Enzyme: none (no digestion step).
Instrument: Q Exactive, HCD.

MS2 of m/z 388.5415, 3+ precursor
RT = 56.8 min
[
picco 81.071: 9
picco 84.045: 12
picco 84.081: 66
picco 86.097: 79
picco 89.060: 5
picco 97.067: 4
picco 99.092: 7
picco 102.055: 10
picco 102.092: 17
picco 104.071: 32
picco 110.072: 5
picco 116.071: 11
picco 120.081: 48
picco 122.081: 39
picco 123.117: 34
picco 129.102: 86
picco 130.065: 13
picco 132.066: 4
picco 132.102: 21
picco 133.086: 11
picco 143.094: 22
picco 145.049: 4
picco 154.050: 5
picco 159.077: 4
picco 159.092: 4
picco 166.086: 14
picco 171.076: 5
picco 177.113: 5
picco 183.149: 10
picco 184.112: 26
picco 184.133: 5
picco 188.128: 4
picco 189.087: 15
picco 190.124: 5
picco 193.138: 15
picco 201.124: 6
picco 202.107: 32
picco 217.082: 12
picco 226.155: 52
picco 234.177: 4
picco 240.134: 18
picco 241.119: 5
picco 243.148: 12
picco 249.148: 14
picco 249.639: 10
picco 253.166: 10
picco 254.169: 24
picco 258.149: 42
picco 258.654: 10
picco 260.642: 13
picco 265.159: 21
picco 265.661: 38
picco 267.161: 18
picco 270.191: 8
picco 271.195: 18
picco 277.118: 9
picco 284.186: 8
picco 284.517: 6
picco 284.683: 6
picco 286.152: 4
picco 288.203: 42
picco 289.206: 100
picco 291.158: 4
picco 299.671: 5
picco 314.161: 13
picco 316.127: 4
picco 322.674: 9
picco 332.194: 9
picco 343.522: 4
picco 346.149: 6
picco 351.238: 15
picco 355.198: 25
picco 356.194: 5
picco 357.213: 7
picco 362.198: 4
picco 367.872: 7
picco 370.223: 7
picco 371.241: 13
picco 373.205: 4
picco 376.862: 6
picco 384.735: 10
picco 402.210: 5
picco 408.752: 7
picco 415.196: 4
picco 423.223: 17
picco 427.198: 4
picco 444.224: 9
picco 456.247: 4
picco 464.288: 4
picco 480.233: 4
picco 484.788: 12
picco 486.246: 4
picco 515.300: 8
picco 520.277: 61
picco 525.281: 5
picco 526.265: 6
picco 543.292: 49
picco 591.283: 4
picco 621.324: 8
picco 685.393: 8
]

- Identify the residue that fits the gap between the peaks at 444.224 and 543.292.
  The gap comes to 99.068. The residue that fits is valine (V), residue mass 99.068.

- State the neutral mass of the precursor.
  1162.603 Da. Working: subtract the proton mass 1.00728 from the m/z, then multiply by 3.

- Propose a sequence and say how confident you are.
  KEWVTPKEF
Chance of being right: 0.99

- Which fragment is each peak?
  {"84.045": "immonium E-H2O", "84.081": "immonium K-NH3", "102.055": "immonium E", "120.081": "immonium F", "159.092": "immonium W", "166.086": "y1", "240.134": "b2-H2O", "241.119": "b2-NH3", "260.642": "y4²⁺", "277.118": "y2-H2O", "314.161": "b5-NH3²⁺", "322.674": "b5²⁺", "355.198": "int(PKE)", "362.198": "b6-H2O²⁺", "415.196": "int(EWV)", "423.223": "y3", "427.198": "b3-NH3", "444.224": "b3", "456.247": "int(TPKE)", "515.300": "a4", "520.277": "y4", "525.281": "b4-H2O", "526.265": "b4-NH3", "543.292": "b4", "621.324": "y5"}

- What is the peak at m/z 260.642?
  mz=260.642; ion=y4²⁺; description=the last 4 residues (PKEF), charge 2+

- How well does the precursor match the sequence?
  m/z calculated: 388.5414. Resulting error: +0.4 ppm.

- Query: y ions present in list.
  y1, y3, y4 and y5.